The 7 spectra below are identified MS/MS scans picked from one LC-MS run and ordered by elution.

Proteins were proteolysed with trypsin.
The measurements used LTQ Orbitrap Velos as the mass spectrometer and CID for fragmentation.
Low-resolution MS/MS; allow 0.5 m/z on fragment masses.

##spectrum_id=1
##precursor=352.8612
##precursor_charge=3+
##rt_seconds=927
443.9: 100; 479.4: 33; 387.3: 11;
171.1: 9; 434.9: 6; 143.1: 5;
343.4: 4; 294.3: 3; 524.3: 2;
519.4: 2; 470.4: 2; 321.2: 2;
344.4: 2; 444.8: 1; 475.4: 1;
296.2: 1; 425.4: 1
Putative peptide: VALGETHTTK [90%]
Residues the ladder does not order: G4-E5, T6-K10
Peaks accounted for:
a2: 143.1
b2: 171.1
y5++: 294.3
y7++: 387.3
y8-H2O++: 434.9
y8++: 443.9
b5: 470.4
y9++: 479.4

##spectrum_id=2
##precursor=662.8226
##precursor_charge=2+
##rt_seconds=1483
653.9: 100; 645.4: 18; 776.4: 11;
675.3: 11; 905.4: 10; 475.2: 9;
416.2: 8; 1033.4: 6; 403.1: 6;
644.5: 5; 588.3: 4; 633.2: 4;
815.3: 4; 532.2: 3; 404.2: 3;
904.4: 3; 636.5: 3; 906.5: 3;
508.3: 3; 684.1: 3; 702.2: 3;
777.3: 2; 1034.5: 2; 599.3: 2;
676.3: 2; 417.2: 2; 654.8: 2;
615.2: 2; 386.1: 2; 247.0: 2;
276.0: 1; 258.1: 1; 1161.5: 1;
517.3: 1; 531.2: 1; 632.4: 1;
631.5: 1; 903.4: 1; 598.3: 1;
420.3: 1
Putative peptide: QYQETSLAQEK [99%]
Residues the ladder does not order: Q1-Y2, A8-K11
Peaks accounted for:
b3-NH3: 403.1
y4: 475.2
y9-H2O++: 508.3
b4-H2O: 531.2
b4-NH3: 532.2
y5: 588.3
b5-NH3: 633.2
prec-H2O++: 653.9
y6: 675.3
y6 iso1: 676.3
y7: 776.4
y7 iso1: 777.3
b8-NH3: 904.4
y8: 905.4
y8 iso1: 906.5
y9: 1033.4
y9 iso1: 1034.5
b10-NH3: 1161.5

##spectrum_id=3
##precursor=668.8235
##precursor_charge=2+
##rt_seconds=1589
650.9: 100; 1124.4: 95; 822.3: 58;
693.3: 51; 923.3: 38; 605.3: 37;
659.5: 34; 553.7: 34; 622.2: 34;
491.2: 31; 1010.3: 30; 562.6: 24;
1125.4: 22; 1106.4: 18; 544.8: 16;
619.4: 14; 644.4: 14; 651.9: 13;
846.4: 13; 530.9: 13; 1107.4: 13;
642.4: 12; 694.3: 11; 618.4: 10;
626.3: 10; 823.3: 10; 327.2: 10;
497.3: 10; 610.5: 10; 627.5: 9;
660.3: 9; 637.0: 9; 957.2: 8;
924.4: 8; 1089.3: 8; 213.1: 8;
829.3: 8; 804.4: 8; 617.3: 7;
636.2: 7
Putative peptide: VINSTEAMDQTK [99%]
Residues the ladder does not order: D9-Q10, T11-K12
Peaks accounted for:
b2: 213.1
b3: 327.2
y4: 491.2
b5-H2O: 497.3
y10-H2O++: 553.7
y10++: 562.6
y11-H2O++: 610.5
y11++: 619.4
y5: 622.2
b6-H2O: 626.3
b6: 644.4
prec-H2O++: 659.5
y6: 693.3
y6 iso1: 694.3
y7-H2O: 804.4
y7: 822.3
y7 iso1: 823.3
b8-NH3: 829.3
b8: 846.4
y8: 923.3
y8 iso1: 924.4
y9: 1010.3
b10: 1089.3
y10-H2O: 1106.4
y10: 1124.4
y10 iso1: 1125.4

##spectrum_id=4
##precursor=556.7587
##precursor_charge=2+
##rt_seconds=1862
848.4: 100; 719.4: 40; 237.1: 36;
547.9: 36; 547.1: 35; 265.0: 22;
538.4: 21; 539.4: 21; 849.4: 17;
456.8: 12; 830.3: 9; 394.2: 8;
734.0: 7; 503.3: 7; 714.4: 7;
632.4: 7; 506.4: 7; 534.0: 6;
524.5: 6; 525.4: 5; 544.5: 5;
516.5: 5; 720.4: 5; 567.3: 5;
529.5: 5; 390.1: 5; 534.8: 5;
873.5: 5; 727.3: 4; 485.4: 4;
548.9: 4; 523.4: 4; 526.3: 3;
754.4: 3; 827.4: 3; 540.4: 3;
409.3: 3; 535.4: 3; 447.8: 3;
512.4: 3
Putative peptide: TYESELDGAK [99%]
Residues the ladder does not order: D7-K10
Peaks accounted for:
a2: 237.1
b2: 265.0
y4: 390.1
b3: 394.2
y5-H2O: 485.4
y5: 503.3
y9++: 506.4
prec-H2O++: 547.9
y6: 632.4
y7: 719.4
y7 iso1: 720.4
y8-H2O: 830.3
y8: 848.4
y8 iso1: 849.4

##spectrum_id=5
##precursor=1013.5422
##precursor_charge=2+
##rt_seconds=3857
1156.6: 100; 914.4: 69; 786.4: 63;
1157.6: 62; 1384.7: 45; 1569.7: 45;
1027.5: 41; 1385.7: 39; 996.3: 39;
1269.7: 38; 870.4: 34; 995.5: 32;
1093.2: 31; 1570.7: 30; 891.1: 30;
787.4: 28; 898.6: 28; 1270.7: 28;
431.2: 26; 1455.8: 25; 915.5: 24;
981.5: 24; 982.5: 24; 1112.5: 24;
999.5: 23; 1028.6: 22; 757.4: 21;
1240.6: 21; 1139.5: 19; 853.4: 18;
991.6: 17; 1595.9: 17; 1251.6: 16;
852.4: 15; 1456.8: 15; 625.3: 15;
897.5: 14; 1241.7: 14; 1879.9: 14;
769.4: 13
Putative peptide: TELINADIELQNQINAVK [99%]
Residues the ladder does not order: T1-E2, N12-I14, N15-V17
Peaks accounted for:
y4: 431.2
b6-NH3: 625.3
b7: 757.4
y7-NH3: 769.4
y7: 786.4
y7 iso1: 787.4
b8-H2O: 852.4
b8-NH3: 853.4
b8: 870.4
y8-NH3: 897.5
y16++: 898.6
y8: 914.4
y8 iso1: 915.5
b9-H2O: 981.5
b9: 999.5
y9: 1027.5
y9 iso1: 1028.6
b10: 1112.5
y10-NH3: 1139.5
y10: 1156.6
y10 iso1: 1157.6
b11: 1240.6
b11 iso1: 1241.7
y11-H2O: 1251.6
y11: 1269.7
y11 iso1: 1270.7
y12: 1384.7
y12 iso1: 1385.7
y13: 1455.8
y13 iso1: 1456.8
y14: 1569.7
y14 iso1: 1570.7
b14: 1595.9
b17: 1879.9

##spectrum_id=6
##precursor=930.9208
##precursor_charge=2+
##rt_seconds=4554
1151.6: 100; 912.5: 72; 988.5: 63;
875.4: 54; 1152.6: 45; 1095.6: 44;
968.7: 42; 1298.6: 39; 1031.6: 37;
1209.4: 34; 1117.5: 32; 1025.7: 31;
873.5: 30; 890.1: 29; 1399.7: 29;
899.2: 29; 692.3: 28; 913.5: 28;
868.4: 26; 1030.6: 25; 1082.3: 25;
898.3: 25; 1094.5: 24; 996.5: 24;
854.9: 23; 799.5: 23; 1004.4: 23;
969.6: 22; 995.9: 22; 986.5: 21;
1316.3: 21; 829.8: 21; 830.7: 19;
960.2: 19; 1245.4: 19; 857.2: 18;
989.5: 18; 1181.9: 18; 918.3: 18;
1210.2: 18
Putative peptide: DM[Oxidation]QATFYIDDEDLLR [90%]
Residues the ladder does not order: D1-A4, D9-R15
Peaks accounted for:
b6-H2O: 692.3
y14++ or b7: 873.5
y7: 875.4
b8: 986.5
y8: 988.5
y8 iso1: 989.5
y9: 1151.6
y9 iso1: 1152.6
y10: 1298.6
y11: 1399.7

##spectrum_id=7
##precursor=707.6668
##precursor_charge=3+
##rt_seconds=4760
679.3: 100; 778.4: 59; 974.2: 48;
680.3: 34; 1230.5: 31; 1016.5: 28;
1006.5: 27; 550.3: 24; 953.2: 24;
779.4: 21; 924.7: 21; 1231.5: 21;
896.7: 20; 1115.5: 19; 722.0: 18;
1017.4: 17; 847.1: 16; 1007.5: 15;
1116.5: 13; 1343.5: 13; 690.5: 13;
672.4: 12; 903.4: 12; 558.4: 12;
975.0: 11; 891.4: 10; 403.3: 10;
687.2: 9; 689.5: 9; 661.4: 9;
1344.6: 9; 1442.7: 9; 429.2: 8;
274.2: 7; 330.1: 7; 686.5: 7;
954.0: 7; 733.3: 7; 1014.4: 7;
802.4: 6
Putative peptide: TDLVDDDELVDLVEM[Oxidation]EVR [99%]
Residues the ladder does not order: T1-D2, D5-E8
Peaks accounted for:
y2: 274.2
y3: 403.3
b4: 429.2
y4: 550.3
b10++: 558.4
y5-H2O: 661.4
b12++: 672.4
y5: 679.3
y5 iso1: 680.3
b13++: 722.0
y6: 778.4
y6 iso1: 779.4
y14++: 847.1
y7: 891.4
y15++: 896.7
b8: 903.4
b16++: 924.7
y16++: 953.2
b17++: 974.2
y8: 1006.5
y8 iso1: 1007.5
b9: 1016.5
b9 iso1: 1017.4
b10: 1115.5
b10 iso1: 1116.5
b11: 1230.5
b11 iso1: 1231.5
b12: 1343.5
b12 iso1: 1344.6
b13: 1442.7